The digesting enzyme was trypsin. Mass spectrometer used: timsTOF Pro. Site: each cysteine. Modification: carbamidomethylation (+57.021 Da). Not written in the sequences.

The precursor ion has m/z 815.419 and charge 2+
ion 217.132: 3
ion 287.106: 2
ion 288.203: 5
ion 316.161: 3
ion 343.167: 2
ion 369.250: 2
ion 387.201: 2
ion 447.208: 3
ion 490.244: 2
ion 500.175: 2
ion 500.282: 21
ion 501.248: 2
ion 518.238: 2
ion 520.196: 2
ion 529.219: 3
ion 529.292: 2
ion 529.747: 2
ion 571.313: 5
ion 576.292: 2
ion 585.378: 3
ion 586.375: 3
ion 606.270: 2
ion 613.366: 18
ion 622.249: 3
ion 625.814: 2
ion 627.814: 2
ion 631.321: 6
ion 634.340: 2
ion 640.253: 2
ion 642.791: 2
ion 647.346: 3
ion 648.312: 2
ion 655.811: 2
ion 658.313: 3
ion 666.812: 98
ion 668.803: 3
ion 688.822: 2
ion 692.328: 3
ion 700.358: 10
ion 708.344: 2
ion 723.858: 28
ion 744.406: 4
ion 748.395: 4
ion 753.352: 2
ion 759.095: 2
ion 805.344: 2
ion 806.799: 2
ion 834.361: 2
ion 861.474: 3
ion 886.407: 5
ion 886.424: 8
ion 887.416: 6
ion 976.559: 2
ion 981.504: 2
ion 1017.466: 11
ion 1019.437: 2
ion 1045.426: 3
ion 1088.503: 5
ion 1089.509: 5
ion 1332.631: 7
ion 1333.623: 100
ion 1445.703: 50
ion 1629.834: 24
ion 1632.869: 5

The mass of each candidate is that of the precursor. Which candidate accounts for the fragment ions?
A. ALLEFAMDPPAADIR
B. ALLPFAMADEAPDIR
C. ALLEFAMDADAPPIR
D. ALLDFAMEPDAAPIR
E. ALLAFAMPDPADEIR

Candidate B.

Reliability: 0.99
Ion assignments: 666.812 [y12++], 1445.703 [y13+], 1629.834 [p+], 500.282 [y4+], 613.366 [b6+], 1017.466 [y9+], 700.358 [y6+], 886.424 [y8+], 1332.631 [y12+], 1089.509 [y10+ iso1], 288.203 [y2+], 571.313 [y5+], 1088.503 [y10+], 744.406 [b7+], 518.238 [internal-PFAMA]